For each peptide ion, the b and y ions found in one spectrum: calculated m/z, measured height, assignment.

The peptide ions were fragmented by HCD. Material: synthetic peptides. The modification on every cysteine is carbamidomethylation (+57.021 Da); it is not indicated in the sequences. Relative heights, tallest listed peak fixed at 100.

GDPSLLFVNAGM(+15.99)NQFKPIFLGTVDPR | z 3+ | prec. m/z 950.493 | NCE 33
<pre>
173.056 <1> b2
175.119 <7> y1
270.108 <1> b3
272.172 <100> y2
357.140 <2> b4
387.199 <1> y3
470.225 <9> b5
486.267 <1> y4
583.309 <8> b6
587.315 <1> y5
644.336 <3> y6
730.377 <3> b7
757.420 <2> y7
829.445 <1> b8
904.489 <4> y8
918.477 <2> y16(2+)
943.488 <1> b9
953.996 <1> y17(2+)
1011.017 <3> y18(2+)
1017.573 <1> y9
1060.552 <2> y19(2+)
1103.572 <1> b20(2+)
1114.625 <18> y10
1134.086 <3> y20(2+)
1190.628 <2> y21(2+)
1242.720 <3> y11
1389.789 <2> y12
1517.848 <1> y13
1631.890 <1> y14
</pre>

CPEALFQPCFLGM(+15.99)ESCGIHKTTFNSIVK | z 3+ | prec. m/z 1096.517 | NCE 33
<pre>
147.113 <100> y1
</pre>

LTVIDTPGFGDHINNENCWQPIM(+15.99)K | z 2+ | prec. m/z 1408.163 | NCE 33
<pre>
147.113 <13> y1
215.139 <22> b2
294.148 <38> y2
314.207 <15> b3
504.285 <100> y4
1137.507 <10> y19(2+)
1253.616 <9> b12
</pre>

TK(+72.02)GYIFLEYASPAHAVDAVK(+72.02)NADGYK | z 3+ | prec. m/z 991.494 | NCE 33
<pre>
147.113 <21> y1
302.171 <82> b2
310.176 <13> y2
359.193 <100> b3
367.198 <54> y3
482.225 <18> y4
522.256 <28> b4
553.262 <25> y5
635.340 <10> b5
667.305 <26> y6
721.864 <4> b12(2+)
730.362 <16> y13(2+)
782.408 <4> b6
814.407 <22> y15(2+)
857.923 <16> y16(2+)
867.421 <32> y7
893.442 <11> y17(2+)
895.492 <4> b7
966.489 <11> y8
974.974 <22> y18(2+)
1037.526 <32> y9
1039.495 <21> y19(2+)
1096.037 <20> y20(2+)
1152.553 <30> y10
1169.571 <34> y21(2+)
1187.598 <5> b9
1226.113 <10> y22(2+)
1251.622 <30> y11
1307.645 <4> y23(2+)
1322.659 <28> y12
1336.156 <22> y24(2+)
1459.718 <18> y13
1530.755 <5> y14
1627.807 <34> y15
1714.839 <13> y16
1785.877 <11> y17
1948.940 <5> y18
</pre>

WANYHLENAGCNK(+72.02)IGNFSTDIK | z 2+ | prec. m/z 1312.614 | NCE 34
<pre>
147.113 <35> y1
258.124 <19> b2
260.197 <72> y2
372.167 <42> b3
375.224 <21> y3
476.271 <28> y4
535.230 <9> b4
563.304 <45> y5
672.289 <63> b5
710.372 <28> y6
715.799 <5> b12(2+)
785.373 <56> b6
824.415 <15> y7
881.436 <100> y8
914.416 <41> b7
994.520 <34> y9
1028.458 <22> b8
1099.496 <26> b9
1156.517 <10> b10
1194.636 <14> y10
1308.679 <12> y11
1525.732 <8> y13
1800.812 <15> b15
</pre>